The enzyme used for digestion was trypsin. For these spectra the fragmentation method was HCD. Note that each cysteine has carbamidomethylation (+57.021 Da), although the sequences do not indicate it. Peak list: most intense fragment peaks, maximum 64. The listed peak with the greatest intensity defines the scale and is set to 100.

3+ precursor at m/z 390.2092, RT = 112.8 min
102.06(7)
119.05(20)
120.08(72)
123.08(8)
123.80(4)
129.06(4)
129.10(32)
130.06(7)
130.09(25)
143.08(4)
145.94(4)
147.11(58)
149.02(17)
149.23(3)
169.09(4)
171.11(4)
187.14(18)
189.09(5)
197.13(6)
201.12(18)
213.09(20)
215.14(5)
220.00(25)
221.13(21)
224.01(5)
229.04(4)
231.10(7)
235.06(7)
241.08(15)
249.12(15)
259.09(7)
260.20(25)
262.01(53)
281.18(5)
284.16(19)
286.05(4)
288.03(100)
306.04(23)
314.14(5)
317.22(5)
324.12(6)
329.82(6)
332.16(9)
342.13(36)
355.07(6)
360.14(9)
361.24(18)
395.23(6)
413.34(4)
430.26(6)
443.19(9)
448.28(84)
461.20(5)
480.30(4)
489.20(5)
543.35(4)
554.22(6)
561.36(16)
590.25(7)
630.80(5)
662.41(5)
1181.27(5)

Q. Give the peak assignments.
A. {"102.06": "a1", "120.08": "imm. F", "129.10": "y1-H2O", "130.09": "y1-NH3", "147.11": "y1", "187.14": "int. TL-CO", "189.09": "int. ST", "197.13": "int. TL-H2O", "201.12": "int. LS", "215.14": "int. TL", "221.13": "int. TF-CO", "231.10": "a2", "241.08": "b2-H2O", "249.12": "int. TF", "259.09": "b2", "260.20": "y2", "281.18": "y5^2", "342.13": "b3-H2O", "360.14": "b3", "361.24": "y3", "430.26": "y4-H2O", "448.28": "y4", "489.20": "b4-H2O", "543.35": "y5-H2O", "561.36": "y5", "590.25": "b5-H2O", "662.41": "y6"}

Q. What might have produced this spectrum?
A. EETFTLSTIK (very high, 99%)

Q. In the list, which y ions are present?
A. y1, y2, y3, y4, y5 and y6.

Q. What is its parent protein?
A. Coatomer subunit gamma-1 (COPG1, Q9Y678), residues 786 to 795.

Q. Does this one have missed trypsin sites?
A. Missed sites: 0.